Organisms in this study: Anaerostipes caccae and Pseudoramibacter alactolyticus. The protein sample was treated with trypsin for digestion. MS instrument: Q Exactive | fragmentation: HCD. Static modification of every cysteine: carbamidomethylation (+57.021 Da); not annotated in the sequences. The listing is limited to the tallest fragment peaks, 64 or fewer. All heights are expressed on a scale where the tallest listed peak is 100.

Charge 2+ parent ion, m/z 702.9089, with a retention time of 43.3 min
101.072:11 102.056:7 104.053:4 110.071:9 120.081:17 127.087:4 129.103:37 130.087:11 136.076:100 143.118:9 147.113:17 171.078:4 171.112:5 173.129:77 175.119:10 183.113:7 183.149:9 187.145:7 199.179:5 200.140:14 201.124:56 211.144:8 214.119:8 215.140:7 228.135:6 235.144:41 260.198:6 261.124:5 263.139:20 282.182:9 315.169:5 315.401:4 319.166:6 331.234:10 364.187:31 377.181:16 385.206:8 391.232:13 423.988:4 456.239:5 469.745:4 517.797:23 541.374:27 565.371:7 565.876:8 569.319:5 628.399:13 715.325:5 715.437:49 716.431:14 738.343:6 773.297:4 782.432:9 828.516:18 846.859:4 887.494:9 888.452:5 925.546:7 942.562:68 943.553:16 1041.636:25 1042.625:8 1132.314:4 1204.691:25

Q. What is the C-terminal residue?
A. It is lysine (K).

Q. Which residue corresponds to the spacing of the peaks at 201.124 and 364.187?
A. Here the gap is 163.063, a match for tyrosine (Y) with its residue mass of 163.063.

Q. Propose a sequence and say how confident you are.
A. TVYVNISSPIALK [high, 99%]

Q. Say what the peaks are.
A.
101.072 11 ?
102.056 7 ?
104.053 4 ?
110.071 9 ?
120.081 17 ?
127.087 4 ?
129.103 37 y1-H2O
130.087 11 y1-NH3
136.076 100 imm(Y)
143.118 9 ?
147.113 17 y1
171.078 4 ?
171.112 5 ?
173.129 77 a2
175.119 10 ?
183.113 7 b2-H2O
183.149 9 int(PI-CO)
187.145 7 ?
199.179 5 ?
200.140 14 int(NI-CO)
201.124 56 b2
211.144 8 int(PI)
214.119 8 int(VN)
215.140 7 ?
228.135 6 int(NI)
235.144 41 int(VY-CO)
260.198 6 y2
261.124 5 ?
263.139 20 int(VY)
282.182 9 int(PIA)
315.169 5 int(NIS)
315.401 4 ?
319.166 6 ?
331.234 10 y3
364.187 31 b3
377.181 16 int(YVN)
385.206 8 int(ISSP)
391.232 13 ?
423.988 4 ?
456.239 5 ?
469.745 4 ?
517.797 23 ?
541.374 27 y5
565.371 7 ?
565.876 8 ?
569.319 5 ?
628.399 13 y6
715.325 5 ?
715.437 49 y7
716.431 14 ?
738.343 6 ?
773.297 4 ?
782.432 9 ?
828.516 18 y8
846.859 4 ?
887.494 9 ?
888.452 5 ?
925.546 7 y9-NH3
942.562 68 y9
943.553 16 ?
1041.636 25 y10
1042.625 8 ?
1132.314 4 ?
1204.691 25 y11

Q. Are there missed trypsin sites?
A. None were missed.

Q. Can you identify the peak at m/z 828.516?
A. The peak at m/z 828.516 belongs to y8, i.e. the last 8 residues (ISSPIALK), charge 1+.

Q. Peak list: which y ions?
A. y1, y2, y3, y5, y6, y7, y8, y9, y10 and y11.